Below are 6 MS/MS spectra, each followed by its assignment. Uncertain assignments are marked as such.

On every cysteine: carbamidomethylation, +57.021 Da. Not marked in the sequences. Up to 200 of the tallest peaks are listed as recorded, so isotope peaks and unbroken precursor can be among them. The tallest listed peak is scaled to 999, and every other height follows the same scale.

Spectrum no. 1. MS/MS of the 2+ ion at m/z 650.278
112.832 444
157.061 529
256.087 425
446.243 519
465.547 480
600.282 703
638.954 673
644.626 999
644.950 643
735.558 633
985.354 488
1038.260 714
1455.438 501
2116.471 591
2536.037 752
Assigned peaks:
ion	m/z
y4	446.243
Candidates, best first:
1. [+42.0106]-DHLDDSENNAK: 0.25

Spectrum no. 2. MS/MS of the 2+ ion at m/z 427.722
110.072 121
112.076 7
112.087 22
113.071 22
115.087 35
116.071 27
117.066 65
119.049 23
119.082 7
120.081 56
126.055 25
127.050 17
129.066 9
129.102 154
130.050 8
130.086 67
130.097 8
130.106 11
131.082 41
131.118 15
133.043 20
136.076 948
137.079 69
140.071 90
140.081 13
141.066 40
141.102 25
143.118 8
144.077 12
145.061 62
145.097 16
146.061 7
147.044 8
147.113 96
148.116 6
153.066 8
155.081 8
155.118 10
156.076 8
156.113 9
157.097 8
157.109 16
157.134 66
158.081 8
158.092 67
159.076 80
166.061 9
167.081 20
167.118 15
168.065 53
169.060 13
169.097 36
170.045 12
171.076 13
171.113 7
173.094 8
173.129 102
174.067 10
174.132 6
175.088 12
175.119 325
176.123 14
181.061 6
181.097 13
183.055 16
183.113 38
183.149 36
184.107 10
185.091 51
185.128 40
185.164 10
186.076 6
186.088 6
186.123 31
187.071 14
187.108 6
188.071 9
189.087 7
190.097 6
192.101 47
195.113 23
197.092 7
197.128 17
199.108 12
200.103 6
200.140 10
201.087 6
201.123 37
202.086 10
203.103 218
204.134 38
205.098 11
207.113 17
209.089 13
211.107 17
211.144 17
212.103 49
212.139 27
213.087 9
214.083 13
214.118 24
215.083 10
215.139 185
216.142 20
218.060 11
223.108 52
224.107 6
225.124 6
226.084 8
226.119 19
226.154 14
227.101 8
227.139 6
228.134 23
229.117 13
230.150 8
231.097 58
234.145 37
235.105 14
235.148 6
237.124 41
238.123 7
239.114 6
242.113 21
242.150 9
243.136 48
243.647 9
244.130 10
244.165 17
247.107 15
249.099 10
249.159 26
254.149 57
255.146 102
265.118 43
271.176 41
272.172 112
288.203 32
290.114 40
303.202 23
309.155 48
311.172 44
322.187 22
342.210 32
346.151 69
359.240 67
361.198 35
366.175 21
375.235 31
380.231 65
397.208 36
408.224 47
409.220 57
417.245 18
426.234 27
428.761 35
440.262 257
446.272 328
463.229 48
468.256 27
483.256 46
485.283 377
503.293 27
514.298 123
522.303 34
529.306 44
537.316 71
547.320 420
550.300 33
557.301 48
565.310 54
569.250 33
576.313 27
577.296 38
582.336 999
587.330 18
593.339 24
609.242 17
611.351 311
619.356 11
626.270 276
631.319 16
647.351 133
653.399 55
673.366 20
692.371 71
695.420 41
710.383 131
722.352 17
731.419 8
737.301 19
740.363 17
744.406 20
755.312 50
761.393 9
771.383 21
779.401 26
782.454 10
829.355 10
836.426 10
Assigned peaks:
ion	m/z
imm R-NH3	112.087
a2	117.066
b2-H2O	127.050
imm Y	136.076
imm Y isotope	137.079
b2	145.061
y1-H2O	157.109
y1-NH3	158.092
y1	175.119
y1 isotope	176.123
y2-NH3	271.176
y2	288.203
b3-H2O	290.114
y3-NH3	342.210
y3	359.240
y4	446.272
y5-H2O	529.306
y5	547.320
y6-H2O	692.371
y6	710.383
y7-H2O	779.401
Candidates, best first:
1. GSYTSALR: 0.95
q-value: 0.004

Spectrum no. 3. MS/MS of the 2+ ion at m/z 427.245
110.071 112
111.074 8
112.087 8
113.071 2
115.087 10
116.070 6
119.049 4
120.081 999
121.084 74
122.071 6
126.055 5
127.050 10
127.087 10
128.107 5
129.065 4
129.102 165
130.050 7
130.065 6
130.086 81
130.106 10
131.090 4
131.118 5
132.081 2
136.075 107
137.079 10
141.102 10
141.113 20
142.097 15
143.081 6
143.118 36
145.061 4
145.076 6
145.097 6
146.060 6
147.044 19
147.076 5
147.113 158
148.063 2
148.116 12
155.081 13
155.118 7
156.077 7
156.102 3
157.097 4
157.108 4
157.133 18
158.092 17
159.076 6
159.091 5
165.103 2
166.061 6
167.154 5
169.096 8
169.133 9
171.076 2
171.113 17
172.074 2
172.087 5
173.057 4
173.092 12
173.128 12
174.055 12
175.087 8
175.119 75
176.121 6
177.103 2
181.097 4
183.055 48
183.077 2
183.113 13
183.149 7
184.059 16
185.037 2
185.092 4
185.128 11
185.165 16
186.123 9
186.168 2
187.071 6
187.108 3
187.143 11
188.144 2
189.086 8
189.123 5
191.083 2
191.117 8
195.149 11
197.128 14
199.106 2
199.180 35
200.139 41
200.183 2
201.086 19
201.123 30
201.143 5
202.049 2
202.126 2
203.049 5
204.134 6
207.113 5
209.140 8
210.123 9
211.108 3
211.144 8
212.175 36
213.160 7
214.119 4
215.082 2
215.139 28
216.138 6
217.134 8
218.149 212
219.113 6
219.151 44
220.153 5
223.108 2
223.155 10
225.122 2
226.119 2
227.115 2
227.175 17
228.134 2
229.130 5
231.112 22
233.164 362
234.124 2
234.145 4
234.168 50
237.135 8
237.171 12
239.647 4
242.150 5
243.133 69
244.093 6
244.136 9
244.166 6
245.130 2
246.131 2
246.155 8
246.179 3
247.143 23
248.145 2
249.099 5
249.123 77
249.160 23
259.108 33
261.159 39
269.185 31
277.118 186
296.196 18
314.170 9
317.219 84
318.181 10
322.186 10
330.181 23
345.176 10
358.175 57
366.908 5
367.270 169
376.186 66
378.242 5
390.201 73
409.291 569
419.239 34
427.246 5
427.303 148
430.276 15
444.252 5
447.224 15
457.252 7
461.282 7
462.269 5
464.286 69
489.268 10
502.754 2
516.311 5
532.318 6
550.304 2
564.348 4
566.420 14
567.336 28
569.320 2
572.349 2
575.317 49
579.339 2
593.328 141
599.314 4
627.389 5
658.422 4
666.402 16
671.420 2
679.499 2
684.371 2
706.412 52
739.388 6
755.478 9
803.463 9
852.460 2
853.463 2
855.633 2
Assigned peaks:
ion	m/z
imm F	120.081
imm F isotope	121.084
y1-H2O	129.102
y1-NH3	130.086
y1-NH3 isotope	131.090
VA-CO internal	143.118
y1	147.113
y1 isotope	148.116
VA internal	171.113
y2-H2O	200.139
y2-NH3	201.123
y2-NH3 isotope	202.126
IE-CO internal	215.139
y2	218.149
FV-CO internal	219.151
FV-CO internal isotope	220.153
IE-H2O internal	225.122
a2	233.164
a2 isotope	234.168
IE internal	243.133
IE internal isotope	244.136
FV internal	247.143
FV internal isotope	248.145
EF-CO internal	249.123
EF-H2O internal	259.108
b2	261.159
EF internal	277.118
y3	317.219
FVA internal	318.181
EFV-H2O internal	358.175
EFV internal	376.186
b3	390.201
precursor²⁺	427.246
EFVA internal	447.224
y4	464.286
IEFV internal	489.268
y5-H2O	575.317
y5	593.328
y6	706.412
Candidates, best first:
1. FIEFVAK: 0.95
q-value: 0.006

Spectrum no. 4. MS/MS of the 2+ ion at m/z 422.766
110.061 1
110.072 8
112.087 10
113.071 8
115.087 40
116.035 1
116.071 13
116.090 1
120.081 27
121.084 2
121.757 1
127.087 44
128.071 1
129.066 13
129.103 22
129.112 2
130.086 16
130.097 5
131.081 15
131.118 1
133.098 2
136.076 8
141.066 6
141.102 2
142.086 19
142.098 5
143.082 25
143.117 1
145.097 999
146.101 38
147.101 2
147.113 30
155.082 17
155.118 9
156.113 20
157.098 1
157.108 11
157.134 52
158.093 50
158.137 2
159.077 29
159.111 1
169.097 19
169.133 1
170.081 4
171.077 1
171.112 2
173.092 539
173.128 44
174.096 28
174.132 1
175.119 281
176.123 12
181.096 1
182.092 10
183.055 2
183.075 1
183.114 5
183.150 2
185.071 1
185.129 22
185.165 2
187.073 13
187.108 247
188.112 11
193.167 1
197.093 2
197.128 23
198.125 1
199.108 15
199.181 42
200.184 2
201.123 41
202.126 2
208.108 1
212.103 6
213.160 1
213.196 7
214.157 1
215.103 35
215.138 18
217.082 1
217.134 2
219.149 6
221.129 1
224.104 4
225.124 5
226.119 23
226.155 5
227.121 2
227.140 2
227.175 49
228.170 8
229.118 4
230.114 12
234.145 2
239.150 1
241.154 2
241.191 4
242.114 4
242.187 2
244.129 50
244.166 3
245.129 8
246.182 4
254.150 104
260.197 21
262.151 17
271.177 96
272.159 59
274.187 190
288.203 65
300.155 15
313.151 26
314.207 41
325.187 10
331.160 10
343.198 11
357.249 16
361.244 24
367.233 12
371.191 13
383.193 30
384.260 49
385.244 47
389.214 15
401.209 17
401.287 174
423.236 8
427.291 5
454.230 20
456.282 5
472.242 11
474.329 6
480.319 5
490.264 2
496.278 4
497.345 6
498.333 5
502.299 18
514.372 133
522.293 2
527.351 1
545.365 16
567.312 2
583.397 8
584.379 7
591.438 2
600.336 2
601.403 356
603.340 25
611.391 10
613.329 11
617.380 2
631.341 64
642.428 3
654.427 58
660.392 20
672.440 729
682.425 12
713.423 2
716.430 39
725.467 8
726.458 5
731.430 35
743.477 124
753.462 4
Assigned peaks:
ion	m/z
imm R-NH3	112.087
AA-CO internal	115.087
AA-CO internal isotope	116.090
imm R	129.112
AS-CO internal	131.081
AS-H2O internal	141.066
AA internal	143.082
a2	145.097
a2 isotope	146.101
b2-H2O	155.082
y1-H2O	157.108
y1-NH3	158.093
AS internal	159.077
b2	173.092
SI-CO internal	173.128
b2 isotope	174.096
SI-CO internal isotope	174.132
y1	175.119
y1 isotope	176.123
SI-H2O internal	183.114
II-CO internal	199.181
II-CO internal isotope	200.184
SI internal	201.123
SI internal isotope	202.126
AAS-H2O internal	212.103
b3-H2O	226.119
b3-H2O isotope	227.121
II internal	227.175
AAS internal	230.114
b3	244.129
ASI-H2O internal	254.150
y2-NH3	271.177
ASI internal	272.159
y2	288.203
b4-H2O	313.151
SII internal	314.207
b4	331.160
AASI internal	343.198
y3-NH3	384.260
ASII internal	385.244
y3	401.287
SIIL internal	427.291
y4-NH3	497.345
y4	514.372
y5-H2O	583.397
y5-NH3	584.379
y5	601.403
y6-H2O	654.427
y6	672.440
y7-H2O	725.467
y7-NH3	726.458
y7	743.477
Candidates, best first:
1. TAASIILR: 0.98
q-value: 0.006

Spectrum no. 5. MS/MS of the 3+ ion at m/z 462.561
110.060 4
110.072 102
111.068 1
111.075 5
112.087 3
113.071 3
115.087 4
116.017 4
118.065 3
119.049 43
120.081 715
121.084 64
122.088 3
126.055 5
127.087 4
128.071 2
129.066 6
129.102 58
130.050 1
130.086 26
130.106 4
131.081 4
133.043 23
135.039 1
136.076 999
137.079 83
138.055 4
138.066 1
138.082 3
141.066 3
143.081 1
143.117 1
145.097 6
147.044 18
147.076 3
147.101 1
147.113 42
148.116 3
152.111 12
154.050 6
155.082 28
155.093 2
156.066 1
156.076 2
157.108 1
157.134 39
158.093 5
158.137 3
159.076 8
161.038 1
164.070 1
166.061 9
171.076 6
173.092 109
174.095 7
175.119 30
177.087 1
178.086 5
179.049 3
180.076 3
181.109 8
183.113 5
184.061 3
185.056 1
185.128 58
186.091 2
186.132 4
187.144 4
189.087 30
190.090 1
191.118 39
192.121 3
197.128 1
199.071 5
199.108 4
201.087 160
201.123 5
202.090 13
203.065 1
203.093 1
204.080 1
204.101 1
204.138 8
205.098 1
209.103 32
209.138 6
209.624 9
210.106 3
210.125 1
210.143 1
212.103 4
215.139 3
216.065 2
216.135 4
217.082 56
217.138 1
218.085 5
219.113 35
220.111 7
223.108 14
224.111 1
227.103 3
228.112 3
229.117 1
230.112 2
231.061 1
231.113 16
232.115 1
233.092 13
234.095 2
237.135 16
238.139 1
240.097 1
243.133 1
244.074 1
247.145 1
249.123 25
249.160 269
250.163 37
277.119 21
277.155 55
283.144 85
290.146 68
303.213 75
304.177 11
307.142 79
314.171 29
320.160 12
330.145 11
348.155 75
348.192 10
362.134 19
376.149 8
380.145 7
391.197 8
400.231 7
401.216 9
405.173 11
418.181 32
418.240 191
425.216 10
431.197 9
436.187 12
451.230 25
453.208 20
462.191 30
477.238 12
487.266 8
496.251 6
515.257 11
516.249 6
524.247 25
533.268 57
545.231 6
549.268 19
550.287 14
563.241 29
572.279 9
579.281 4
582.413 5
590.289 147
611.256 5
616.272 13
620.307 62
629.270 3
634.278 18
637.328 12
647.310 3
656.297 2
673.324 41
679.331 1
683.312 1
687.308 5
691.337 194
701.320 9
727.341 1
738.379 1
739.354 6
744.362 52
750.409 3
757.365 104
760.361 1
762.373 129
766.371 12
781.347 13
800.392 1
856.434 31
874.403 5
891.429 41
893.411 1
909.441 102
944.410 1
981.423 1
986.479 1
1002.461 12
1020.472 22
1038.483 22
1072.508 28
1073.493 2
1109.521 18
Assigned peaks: -
Candidates, best first: unidentified

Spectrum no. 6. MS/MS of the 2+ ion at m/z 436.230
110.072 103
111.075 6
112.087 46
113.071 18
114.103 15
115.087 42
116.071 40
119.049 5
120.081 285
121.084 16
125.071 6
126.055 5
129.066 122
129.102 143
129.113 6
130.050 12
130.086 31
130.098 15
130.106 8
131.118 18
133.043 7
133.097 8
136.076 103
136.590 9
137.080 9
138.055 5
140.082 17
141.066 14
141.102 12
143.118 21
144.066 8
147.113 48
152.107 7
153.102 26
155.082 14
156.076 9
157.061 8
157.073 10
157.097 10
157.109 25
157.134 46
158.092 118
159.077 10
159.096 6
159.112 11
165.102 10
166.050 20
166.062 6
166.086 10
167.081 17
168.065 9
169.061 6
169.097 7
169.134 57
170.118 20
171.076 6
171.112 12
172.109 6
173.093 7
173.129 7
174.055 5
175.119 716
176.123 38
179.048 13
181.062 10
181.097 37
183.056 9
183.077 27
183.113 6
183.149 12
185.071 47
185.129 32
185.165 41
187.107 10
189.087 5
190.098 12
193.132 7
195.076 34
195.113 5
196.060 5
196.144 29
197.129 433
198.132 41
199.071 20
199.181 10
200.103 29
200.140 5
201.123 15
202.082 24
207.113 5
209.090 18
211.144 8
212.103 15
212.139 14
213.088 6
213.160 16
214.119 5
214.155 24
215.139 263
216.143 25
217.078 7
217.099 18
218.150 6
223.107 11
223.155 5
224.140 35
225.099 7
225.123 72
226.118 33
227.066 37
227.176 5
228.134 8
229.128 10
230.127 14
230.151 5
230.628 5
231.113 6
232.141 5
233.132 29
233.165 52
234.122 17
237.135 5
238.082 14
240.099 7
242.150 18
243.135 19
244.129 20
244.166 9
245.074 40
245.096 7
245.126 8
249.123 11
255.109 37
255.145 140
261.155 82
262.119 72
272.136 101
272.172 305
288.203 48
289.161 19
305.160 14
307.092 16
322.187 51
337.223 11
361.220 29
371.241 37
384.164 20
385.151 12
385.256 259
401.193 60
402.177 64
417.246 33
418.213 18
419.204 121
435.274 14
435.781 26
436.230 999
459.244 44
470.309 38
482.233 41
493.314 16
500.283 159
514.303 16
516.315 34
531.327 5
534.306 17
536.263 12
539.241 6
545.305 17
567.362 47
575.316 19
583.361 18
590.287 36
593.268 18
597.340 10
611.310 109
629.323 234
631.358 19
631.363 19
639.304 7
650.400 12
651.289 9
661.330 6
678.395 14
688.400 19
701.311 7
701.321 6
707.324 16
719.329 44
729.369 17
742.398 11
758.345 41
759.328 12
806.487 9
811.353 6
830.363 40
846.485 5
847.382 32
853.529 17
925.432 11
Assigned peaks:
ion	m/z
imm R-NH3	112.087
imm R	129.113
y1-H2O	157.109
y1-NH3	158.092
y1-NH3 isotope	159.096
y1	175.119
y1 isotope	176.123
a2	215.139
a2 isotope	216.143
b2-H2O	225.123
b2	243.135
y2-NH3	255.145
y2	272.172
y3	385.256
precursor²⁺	436.230
y4	500.283
y5-H2O	611.310
y5	629.323
Candidates, best first:
1. EIEDLPR: 0.80

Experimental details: The study's record names Spodoptera frugiperda and Trichoplusia ni. Digestion protease: trypsin. Fragments with a clear isotope pattern were recalculated as singly charged ions.